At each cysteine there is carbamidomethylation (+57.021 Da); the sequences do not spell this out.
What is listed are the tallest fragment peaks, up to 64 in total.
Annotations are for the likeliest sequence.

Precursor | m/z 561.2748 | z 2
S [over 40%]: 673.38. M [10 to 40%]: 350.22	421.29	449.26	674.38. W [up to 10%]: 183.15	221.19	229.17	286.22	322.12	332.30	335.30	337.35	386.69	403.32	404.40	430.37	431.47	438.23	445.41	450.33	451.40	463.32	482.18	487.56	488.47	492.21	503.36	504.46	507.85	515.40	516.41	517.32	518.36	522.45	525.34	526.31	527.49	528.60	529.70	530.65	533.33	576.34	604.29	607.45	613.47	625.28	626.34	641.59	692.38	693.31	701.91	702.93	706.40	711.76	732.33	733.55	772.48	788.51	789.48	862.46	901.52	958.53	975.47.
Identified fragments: y5 at 673.38, b4 at 449.26, b3 at 350.22, y5 13C at 674.38, a4 at 421.29, y6 at 772.48, b2 at 221.19, y5(2+) at 337.35, b4 13C at 450.33, y6(2+) at 386.69
Shortlist:
1. YGEVPLQCR: confident, 99%
Mass error: +1.4 ppm
Share of listed intensity explained: 65%
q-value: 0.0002
Neutral mass: 1120.535 Da
Residues the ladder does not order: Y1-G2, P5-R9

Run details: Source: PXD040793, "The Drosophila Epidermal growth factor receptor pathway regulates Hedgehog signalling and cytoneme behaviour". Origin (species): Drosophila melanogaster. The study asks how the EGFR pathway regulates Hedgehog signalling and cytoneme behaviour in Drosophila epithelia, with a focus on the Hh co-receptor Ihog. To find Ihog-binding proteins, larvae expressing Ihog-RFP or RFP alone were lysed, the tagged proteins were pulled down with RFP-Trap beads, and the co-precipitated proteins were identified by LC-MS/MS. Sample details: material: whole larvae; genotype: act-Gal4, Gal80ts > UAS-Ihog-RFP; treatment: RFP-Trap pull-down of Ihog-RFP; time: 18 h transgene expression; extract: RFP-Trap immunoprecipitate. Proteolytic enzyme: trypsin. The mass spectrometer used was LTQ Orbitrap Velos, with CID as the fragmentation method. Fragments were measured at unit resolution, so match them within 0.5 m/z.